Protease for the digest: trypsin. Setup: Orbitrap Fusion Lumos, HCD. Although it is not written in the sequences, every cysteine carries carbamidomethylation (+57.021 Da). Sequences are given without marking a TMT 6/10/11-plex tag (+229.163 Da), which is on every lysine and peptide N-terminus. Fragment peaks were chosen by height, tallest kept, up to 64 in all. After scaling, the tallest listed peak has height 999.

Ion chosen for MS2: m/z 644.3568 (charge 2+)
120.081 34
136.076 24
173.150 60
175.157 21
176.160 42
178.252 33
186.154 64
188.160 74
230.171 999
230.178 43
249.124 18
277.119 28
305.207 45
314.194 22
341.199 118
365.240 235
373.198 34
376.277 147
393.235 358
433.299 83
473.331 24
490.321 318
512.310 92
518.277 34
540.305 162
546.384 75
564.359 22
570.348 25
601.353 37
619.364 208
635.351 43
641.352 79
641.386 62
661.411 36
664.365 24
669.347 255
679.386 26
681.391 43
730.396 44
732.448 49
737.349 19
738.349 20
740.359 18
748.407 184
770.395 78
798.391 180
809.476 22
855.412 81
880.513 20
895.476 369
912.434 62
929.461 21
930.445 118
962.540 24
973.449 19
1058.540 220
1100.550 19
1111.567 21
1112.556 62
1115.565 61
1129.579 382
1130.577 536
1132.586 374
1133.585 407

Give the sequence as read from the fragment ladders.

The precursor sits at m/z 644.3568 with charge 2+, so the neutral mass is 1286.699 Da.

The y-ion series, read from the C-terminus, with a start of 19.018 (water plus a proton):
y1 376.277: +357.259 = K(+229.16)
y2 433.299: +57.022 = G
y3 490.321: +57.022 = G
y4 619.364: +129.043 = E
y5 748.407: +129.043 = E
y6 895.476: +147.069 = F
Last y -> MH+ (whole peptide): 392.23 = Y with the terminal +229.16

Start at 1.007 (a proton) and follow the b series from the N-terminus:
b1 393.235: +392.228 = Y with the terminal +229.16
b2 540.305: +147.070 = F
b3 669.347: +129.042 = E
b4 798.391: +129.044 = E
b5 855.412: +57.021 = G
b6 912.434: +57.022 = G
MH+ minus water minus the last b ion: 357.26 = K(+229.16)

Match = YFEEGGK, mass (calc.) = 1286.691 Da.

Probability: 0.99
Explained peaks:
- 230.17: cleaved tag
- 895.48: y6
- 393.24: b1
- 490.32: y3
- 669.35: b3
- 365.24: a1
- 619.36: y4
- 748.41: y5
- 798.39: b4
- 540.31: b2
- 376.28: y1
- 512.31: a2
- 433.30: y2
- 855.41: b5
- 641.35: a3
- 770.40: a4
- 912.43: b6
- 730.40: y5-H2O
- 635.35: parent-H2O^2+
- 601.35: y4-H2O
- 120.08: Imm-F
- 277.12: internal FE
- 136.08: Imm-Y
- 249.12: internal FE-CO